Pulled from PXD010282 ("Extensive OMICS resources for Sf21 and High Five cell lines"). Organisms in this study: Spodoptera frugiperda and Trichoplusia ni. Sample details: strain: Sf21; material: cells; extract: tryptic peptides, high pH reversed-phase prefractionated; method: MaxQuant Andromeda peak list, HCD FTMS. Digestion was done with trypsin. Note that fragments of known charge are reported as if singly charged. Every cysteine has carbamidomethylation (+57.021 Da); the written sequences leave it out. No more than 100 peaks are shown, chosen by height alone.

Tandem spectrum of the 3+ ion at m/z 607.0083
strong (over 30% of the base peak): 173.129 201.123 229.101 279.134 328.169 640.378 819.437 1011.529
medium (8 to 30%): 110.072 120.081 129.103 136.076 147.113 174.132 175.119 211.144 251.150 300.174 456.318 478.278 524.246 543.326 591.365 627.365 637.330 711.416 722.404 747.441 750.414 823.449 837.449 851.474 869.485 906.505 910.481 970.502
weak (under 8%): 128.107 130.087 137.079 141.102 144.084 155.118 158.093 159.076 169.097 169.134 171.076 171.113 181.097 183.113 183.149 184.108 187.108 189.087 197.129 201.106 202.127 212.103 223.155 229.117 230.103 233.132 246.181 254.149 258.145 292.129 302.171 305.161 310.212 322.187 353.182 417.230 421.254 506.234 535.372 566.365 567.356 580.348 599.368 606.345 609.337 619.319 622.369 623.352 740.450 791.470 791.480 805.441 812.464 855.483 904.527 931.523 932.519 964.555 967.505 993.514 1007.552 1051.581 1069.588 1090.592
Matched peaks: 175.119 [y1+] | 543.326 [y5+] | 640.378 [y6+] | 711.416 [y7+] | 812.464 [y8+] | 869.485 [y9+] | 251.150 [b2+] | 524.246 [b5+] | 637.330 [b6+] | 750.414 [b7+] | 837.449 [b8+] | 1007.552 [b10+] | 158.093 [y1-NH3+] | 622.369 [y6-H2O+] | 623.352 [y6-NH3+] | 851.474 [y9-H2O+] | 964.555 [y10-H2O+] | 1051.581 [y11-H2O+] | 506.234 [b5-H2O+] | 619.319 [b6-H2O+] | 819.437 [b8-H2O+] | 932.519 [b9-H2O+] | 1090.592 [b11-H2O+] | 223.155 [a2+] | 609.337 [a6+] | 258.145 [LGS internal] | 353.182 [PPAS internal] | 110.072 [Imm-H]
Peptide call: HLGSELLSLGTAPPASLR
Confidence: 0.99
Next best: none
Modified residues: none | Chemical formula: C80H135N23O25 | Theoretical neutral mass: 1817.9999 Da | Mass error: +1.7 ppm | Bonds covered: 11 of 17 | Stretches of unproven order: H1-L2, G3-E5, P14-L17